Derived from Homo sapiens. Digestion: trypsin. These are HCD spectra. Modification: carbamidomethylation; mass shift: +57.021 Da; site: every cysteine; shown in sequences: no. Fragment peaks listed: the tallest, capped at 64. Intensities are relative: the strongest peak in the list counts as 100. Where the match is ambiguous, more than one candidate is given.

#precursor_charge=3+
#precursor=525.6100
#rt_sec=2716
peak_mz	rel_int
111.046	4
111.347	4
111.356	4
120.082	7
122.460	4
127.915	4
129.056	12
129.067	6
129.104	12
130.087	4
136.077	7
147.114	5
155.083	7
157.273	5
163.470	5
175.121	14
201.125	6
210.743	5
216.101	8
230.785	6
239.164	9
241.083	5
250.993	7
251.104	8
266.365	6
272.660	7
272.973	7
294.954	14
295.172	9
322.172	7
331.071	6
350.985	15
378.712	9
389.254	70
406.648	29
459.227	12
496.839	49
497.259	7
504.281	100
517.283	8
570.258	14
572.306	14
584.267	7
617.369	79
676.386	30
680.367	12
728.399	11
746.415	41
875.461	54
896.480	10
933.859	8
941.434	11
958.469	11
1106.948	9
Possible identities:
  TNKDLQEQ(deam)LDTLR - high
Modified residues: deamidation on Q8
Precursor error: +8.5 ppm
Cleavages seen: 9 of 12
Source protein: Translin-associated factor X-interacting protein 1 (TSNAXIP1, Q2TAA8)
Protein's organism: Homo sapiens
Observed mass: 1573.808 Da
Annotated peaks: y_1 175.12, b_2 216.10, y_3 389.25, b_4 459.23, y_4 504.28, b_5 572.31, y_5 617.37, y_11²⁺ 680.37, y_6-H2O 728.40, y_6 746.42, y_7 875.46, b_8-NH3 941.43, b_8 958.47